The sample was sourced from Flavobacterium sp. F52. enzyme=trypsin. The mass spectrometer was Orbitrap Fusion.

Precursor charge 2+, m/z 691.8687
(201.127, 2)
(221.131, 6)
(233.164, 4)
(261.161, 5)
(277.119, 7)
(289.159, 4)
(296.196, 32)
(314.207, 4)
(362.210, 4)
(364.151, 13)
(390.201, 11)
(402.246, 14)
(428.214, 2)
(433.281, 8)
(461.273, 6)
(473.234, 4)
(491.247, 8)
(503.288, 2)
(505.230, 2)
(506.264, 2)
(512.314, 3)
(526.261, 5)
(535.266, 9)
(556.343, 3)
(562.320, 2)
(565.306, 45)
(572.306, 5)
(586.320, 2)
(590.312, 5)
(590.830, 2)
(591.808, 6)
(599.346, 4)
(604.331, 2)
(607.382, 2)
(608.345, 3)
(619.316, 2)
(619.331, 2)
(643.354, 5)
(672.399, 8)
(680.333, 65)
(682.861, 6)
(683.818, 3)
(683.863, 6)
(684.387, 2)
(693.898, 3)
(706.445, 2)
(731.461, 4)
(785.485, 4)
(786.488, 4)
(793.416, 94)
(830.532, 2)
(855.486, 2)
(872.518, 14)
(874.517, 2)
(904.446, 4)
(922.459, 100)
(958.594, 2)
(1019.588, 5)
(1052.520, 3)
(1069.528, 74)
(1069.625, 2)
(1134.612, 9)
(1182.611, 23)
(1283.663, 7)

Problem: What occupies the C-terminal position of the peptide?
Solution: Arginine (R).

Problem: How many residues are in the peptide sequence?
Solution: Peptide length = 11 residues.

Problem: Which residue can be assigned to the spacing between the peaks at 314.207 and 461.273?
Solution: The distance between the peaks is 147.066, which fits the residue mass of phenylalanine (F), 147.068.

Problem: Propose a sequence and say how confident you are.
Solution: VTLFELDYLNR
Conf.: almost certain, 99%
Lower-ranked matches: none found

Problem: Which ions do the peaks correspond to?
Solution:
277.12	int FE
289.16	y2
296.20	b3-H2O
314.21	b3
390.20	int LFE
402.25	y3
433.28	a4
461.27	b4
491.25	int TLFE
505.23	int FELD
526.26	y8-H2O^2+
535.27	y8^2+
562.32	a5
565.31	y4
572.31	b5-H2O
590.31	b5
591.81	y9^2+
680.33	y5
682.86	parent-H2O^2+
793.42	y6
904.45	y7-H2O
922.46	y7
1069.53	y8
1182.61	y9
1283.66	y10
Probable second peptide in the scan: TFDFSLNAGLGLK, 2+, precursor 691.87. Ions: b3 364.15, y7 672.40, y8 785.49, y9 872.52, y10 1019.59, y11 1134.61